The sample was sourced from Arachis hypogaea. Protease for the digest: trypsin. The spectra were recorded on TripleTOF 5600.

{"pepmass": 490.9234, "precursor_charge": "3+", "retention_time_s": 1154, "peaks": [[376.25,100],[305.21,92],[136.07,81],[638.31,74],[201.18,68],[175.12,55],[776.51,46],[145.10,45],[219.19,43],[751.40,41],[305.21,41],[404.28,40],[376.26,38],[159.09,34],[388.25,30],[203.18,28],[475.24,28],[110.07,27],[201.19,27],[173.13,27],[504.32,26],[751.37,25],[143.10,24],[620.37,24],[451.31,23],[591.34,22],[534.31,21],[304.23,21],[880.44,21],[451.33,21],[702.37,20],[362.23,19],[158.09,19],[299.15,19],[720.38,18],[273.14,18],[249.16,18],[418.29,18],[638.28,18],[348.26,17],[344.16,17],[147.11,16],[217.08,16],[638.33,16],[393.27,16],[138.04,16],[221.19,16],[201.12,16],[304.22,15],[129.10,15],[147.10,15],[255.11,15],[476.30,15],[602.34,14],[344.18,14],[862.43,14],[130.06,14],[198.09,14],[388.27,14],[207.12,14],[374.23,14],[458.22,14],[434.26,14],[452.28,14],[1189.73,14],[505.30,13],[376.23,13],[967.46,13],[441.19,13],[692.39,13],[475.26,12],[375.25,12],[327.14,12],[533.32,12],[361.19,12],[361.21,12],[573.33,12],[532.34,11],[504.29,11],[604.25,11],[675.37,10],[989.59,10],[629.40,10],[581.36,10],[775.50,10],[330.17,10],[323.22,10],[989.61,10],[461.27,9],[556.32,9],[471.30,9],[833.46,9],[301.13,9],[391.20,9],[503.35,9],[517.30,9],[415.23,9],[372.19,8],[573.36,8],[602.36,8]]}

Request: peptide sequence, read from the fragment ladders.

Converting the precursor at m/z 490.9234 (3+) to neutral mass gives 1469.748 Da.

The y series goes from the C-terminus, and its starting value is water plus a proton (19.018):
y1 175.12: +156.10 = R
y3 475.24: +300.12 = a mass that would fit H + Y, or N + W
y4 638.31: +163.07 = Y
y6 880.44: +242.13 = a mass that would fit E + L/I
y7 967.46: +87.02 = S
Intact peptide (MH+) less the final y ion: 503.30 = a mass that would fit A + Q, after taking off the terminal +304.21

b series, N-terminal end first, starting from the mass of a proton (1.007):
b1 376.25: +375.24 = A with the terminal +304.21
b2 504.32: +128.07 = Q
b3 591.34: +87.02 = S
b4 720.38: +129.04 = E
b5 833.46: +113.08 = L/I

These singly charged ions give only part of the sequence: [iTRAQ8plex]-AQSELY[gap 300.12]R. Mass does not tell L from I, so L stands for either.

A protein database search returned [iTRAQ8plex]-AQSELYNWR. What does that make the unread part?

NW weighs 300.122, for the gap of 300.12.
Calculated mass 1469.757 Da; observed 1469.748 Da.

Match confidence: 99%
Labelled peaks: Y immonium at 136.07, y1-NH3 at 158.09, W immonium at 159.09, y1 at 175.12, int(SEL) at 330.17, a1 at 348.26, b1 at 376.25, int(LYN) at 391.20, y3-NH3 at 458.22, y3 at 475.24, b2 at 504.32, b3-H2O at 573.33, b3 at 591.34, y4 at 638.31, b4-H2O at 702.37, b4 at 720.38, b5 at 833.46, y6-H2O at 862.43, y6 at 880.44, y7 at 967.46